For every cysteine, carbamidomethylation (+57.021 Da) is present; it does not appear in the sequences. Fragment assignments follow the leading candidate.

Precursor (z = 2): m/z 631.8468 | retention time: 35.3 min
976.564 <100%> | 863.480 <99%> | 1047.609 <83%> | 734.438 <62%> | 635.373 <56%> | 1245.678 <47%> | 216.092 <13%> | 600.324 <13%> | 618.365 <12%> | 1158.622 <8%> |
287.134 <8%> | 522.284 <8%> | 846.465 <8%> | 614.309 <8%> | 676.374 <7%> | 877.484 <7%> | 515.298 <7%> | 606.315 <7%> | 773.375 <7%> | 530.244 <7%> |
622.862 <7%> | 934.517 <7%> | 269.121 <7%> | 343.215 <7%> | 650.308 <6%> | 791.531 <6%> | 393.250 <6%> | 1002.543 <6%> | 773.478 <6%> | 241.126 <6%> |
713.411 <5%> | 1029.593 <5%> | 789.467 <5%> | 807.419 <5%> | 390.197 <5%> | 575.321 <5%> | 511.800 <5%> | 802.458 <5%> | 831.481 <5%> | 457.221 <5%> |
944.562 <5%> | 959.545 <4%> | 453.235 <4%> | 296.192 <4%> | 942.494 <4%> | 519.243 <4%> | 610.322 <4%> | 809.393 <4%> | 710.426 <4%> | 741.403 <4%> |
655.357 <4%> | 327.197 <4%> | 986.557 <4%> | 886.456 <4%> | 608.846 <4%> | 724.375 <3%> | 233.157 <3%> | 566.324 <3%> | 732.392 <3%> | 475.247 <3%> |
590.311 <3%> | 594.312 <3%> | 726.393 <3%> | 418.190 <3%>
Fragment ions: y3 = 393.250; y4 = 522.284; y5 = 635.373; y6 = 734.438; y7 = 863.480; y8 = 976.564; y9 = 1047.609; b2 = 216.092; b3 = 287.134; b7 = 741.403; y7-NH3 = 846.465; y8-NH3 = 959.545; y9-H2O = 1029.593; y9-H2O^2 = 515.298; y10-NH3^2 = 566.324; b3-H2O = 269.121; b6-H2O = 610.322; b7-NH3 = 724.375; a7 = 713.411; int(IEF) = 390.197
Proposed peptide: NTALEVIEFVK
Match probability: 99%
Runners-up: none
PTMs: none | Molecular formula: C58H95N13O18 | Monoisotopic mass: 1261.6918 Da | Bonds covered: 7 of 10 | From protein: homocitrate synthase (PDIGIT_LOCUS15343, A0A9W4XVC6) | Residues: 166-176 | Organism: Periconia digitata

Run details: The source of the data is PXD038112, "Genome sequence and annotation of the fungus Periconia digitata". The biological source of the sample is Periconia digitata. Recorded for this sample: strain: Y3 (CNCM I-4278); material: mycelium. Protein cleavage by trypsin. Acquired on timsTOF Pro.